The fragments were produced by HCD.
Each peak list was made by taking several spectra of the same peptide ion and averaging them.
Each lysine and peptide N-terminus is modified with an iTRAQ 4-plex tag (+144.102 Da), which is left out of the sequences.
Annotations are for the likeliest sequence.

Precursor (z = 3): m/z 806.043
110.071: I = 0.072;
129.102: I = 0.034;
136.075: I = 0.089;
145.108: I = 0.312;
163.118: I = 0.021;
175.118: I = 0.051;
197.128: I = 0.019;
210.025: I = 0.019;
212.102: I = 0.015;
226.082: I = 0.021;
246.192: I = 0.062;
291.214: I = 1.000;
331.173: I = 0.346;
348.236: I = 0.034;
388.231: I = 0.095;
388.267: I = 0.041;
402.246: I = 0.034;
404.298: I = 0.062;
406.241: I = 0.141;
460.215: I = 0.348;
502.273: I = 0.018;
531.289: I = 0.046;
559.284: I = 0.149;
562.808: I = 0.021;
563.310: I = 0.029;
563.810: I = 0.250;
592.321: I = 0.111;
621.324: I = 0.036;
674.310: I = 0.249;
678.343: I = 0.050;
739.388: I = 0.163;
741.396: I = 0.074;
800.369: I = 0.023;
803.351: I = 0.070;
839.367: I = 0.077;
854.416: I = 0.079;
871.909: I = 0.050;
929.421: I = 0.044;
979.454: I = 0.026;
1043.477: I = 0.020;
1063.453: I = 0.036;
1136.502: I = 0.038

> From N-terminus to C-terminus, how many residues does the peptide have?
It has 16 residues.

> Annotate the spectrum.
y1 at 291.214, y2 at 406.241, y3 at 592.321, y4 at 739.388, y5 at 854.416, y6²⁺ at 563.810, y7²⁺ at 621.324, y8²⁺ at 678.343, y11²⁺ at 871.909, y12²⁺ at 929.421, y14²⁺ at 1043.477, b2 at 331.173, b3 at 460.215, b4 at 559.284, b5 at 674.310, b6 at 803.351, b12²⁺ at 839.367, b15²⁺ at 1063.453, y2-H2O at 388.231, a4 at 531.289, parent-NH3³⁺ at 800.369, int(NDK) at 502.273, intact tag at 145.108

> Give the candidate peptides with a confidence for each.
- ADEVDEEENDKDFWDK: 99%

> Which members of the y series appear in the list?
y1, y2, y3, y4, y5, y6, y7, y8, y11, y12 and y14.

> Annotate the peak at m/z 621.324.
At m/z 621.324 the ion is y7²⁺, which denotes the last 7 residues (DKDFWDK), charge 2+.

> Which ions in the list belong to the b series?
b2, b3, b4, b5, b6, b12 and b15.